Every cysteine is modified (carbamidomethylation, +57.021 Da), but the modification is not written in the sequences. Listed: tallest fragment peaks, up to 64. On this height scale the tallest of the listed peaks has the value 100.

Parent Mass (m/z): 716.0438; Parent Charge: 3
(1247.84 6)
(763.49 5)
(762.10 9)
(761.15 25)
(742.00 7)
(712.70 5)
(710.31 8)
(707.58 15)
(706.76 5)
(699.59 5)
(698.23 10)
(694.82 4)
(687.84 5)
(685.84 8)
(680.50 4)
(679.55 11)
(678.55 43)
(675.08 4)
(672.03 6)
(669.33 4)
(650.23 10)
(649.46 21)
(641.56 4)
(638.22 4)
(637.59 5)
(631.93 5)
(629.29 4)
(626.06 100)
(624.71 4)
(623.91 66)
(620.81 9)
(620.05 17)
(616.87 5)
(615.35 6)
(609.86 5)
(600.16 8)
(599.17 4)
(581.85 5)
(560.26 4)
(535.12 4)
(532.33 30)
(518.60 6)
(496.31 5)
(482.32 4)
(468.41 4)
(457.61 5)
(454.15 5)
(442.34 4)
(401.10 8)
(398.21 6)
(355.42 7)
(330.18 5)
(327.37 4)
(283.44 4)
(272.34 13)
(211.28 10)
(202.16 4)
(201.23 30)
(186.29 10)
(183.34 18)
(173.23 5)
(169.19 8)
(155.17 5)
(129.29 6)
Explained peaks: none
What it could be: unknown

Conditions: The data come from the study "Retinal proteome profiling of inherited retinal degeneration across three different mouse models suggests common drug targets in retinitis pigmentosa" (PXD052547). Species: Mus musculus. The study profiles the retinal proteome of three inherited retinal degeneration mouse models (rd10, RhoP23H/WT and Rpe65 knockout) against age- and sex-matched wild-type mice to find shared disease pathways and drug targets in retinitis pigmentosa. Cohorts were raised at two institutions and measured in three facilities with data-dependent or data-independent acquisition. The runs here are P23H heterozygous retinas from one data-dependent acquisition cohort. Sample details: material: retina; genotype: RhoP23H/WT heterozygous; health: retinitis pigmentosa model (autosomal dominant). The enzyme used for digestion was trypsin. Instrument = Orbitrap Fusion Lumos; fragmentation = HCD. Fragments were measured at unit resolution, so match them within 0.5 m/z.